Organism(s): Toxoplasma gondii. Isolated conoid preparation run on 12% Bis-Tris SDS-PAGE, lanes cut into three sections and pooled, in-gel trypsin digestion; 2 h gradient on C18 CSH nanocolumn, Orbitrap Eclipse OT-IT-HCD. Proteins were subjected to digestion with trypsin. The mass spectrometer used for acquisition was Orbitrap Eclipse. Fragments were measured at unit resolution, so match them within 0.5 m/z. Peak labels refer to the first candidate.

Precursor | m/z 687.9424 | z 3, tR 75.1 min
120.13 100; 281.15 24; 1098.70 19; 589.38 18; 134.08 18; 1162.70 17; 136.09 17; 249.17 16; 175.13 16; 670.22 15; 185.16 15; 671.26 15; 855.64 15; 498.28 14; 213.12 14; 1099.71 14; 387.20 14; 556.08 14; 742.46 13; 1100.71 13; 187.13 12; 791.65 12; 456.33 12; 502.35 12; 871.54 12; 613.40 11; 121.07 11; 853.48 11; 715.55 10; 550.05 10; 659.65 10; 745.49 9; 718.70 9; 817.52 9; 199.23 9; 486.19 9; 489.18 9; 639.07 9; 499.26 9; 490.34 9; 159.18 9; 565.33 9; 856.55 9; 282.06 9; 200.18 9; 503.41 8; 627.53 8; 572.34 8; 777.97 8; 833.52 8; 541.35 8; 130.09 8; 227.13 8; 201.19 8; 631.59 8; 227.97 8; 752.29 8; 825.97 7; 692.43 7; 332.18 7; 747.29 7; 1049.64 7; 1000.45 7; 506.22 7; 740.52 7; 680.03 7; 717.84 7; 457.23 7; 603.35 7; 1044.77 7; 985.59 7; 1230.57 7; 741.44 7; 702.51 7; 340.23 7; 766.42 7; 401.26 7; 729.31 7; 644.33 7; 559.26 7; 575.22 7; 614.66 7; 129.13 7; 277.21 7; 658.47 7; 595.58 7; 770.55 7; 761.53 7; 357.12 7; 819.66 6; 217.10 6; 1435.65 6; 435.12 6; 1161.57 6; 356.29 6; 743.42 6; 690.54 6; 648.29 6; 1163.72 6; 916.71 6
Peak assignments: imm. F at 120.13; y1+ at 134.08; y2+ at 281.15; b3+ at 387.20; b5+ at 613.40; b12++ at 717.84; b6+ at 742.46; b6+ iso1 at 743.42; b13++ at 791.65; b7-H2O+ at 853.48; b7+ at 871.54; b8+ at 1000.45; b10+ at 1230.57
Candidates:
1. KEEPEEEEDDM[+15.9949]GFSLFD 0.99
Formula: C87H124N18O38S | Calculated mass: 2060.8045 Da | Error: +0.4 ppm | Matched intensity: 23% | Cleavages seen: 10 of 16 | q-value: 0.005 | Protein match: Ribosomal protein RPP1 (RPP1, A0A125YWZ2) | Residues: 163-179 | Neutral mass: 2060.805 Da | Order not fixed by the main ion series: K1-E3, P4-E5, M11-G12, S14-L15